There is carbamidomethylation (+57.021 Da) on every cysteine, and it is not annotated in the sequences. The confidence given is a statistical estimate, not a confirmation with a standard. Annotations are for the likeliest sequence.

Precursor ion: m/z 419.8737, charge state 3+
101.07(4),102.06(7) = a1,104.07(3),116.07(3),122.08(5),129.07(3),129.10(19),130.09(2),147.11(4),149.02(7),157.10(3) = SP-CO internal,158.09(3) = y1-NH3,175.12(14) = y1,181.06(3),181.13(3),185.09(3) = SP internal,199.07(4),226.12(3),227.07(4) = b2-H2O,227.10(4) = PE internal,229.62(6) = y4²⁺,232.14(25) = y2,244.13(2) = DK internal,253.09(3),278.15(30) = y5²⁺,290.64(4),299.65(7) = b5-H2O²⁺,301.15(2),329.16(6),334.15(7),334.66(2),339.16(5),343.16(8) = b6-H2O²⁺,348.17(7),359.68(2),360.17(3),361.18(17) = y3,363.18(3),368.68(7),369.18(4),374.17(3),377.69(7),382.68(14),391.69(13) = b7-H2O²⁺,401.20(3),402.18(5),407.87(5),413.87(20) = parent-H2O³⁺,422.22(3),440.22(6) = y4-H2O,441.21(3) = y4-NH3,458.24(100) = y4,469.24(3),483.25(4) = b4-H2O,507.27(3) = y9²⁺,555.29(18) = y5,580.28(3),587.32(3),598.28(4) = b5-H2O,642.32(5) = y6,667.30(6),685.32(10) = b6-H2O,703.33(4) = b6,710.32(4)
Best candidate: EDKKDSPPEGR
Chance of being right: 99%
PTMs: none; Elemental formula: C51H84N16O21; Mass error: -0.3 ppm; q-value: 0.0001; Measured neutral mass: 1256.599 Da

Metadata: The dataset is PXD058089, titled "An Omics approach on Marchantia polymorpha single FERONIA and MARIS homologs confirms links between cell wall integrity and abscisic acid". The origin of the sample is Marchantia polymorpha. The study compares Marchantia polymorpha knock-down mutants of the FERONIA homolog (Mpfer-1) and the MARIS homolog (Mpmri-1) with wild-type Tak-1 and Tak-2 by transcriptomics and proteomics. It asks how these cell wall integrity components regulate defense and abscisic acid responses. Recorded for this sample: run type: fraction series; material: thallus with rhizoids; pooled conditions: Tak-1, Tak-2, Mpfer-1, Mpmri-1; extract: strong cation exchange fractionation; fraction: SCX fraction 6. The protease here was trypsin. Fragmentation by HCD; spectra measured on Q Exactive Plus.